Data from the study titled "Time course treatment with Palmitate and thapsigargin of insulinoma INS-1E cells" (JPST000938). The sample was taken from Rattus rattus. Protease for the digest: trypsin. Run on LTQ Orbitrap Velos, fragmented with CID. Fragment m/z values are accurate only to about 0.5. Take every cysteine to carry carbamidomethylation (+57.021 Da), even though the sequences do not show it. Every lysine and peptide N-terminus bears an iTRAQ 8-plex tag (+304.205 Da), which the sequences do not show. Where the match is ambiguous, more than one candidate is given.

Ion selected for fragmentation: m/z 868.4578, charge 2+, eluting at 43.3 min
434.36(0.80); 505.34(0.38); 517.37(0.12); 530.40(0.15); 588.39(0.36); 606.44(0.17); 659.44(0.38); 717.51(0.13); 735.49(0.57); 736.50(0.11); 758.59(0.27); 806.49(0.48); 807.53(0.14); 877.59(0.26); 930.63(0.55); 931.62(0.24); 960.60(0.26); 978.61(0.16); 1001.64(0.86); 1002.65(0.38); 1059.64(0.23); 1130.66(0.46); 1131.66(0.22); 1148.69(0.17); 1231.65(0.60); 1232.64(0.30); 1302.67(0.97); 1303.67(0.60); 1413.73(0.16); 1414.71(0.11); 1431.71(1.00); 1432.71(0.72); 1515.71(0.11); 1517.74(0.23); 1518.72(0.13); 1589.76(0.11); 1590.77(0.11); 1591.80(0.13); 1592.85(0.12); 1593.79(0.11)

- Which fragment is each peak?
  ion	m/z
y5	517.37
y6 +A	588.39
y7 +A	659.44
y8 +V	758.59
y10 +AT	930.63
y11 +A	1001.64
y12 +E	1130.66
y13 +T	1231.65
y14 +A	1302.67
b1 +E	434.36
b2 +A	505.34
b3 +T	606.44
b4 +E	735.49
b5 +A	806.49
b6 +A	877.59
b7 +T	978.61
b9 +VA	1148.69
b4-H2O	717.51
b7-H2O	960.60
b8-H2O	1059.64
b4 isotope	736.50
b5 isotope	807.53
y10 isotope	931.62
y11 isotope	1002.65
y12 isotope	1131.66
y13 isotope	1232.64
y14 isotope	1303.67

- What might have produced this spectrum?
  * EATEAATVAAAAEAR (99%)

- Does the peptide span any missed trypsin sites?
  No missed sites.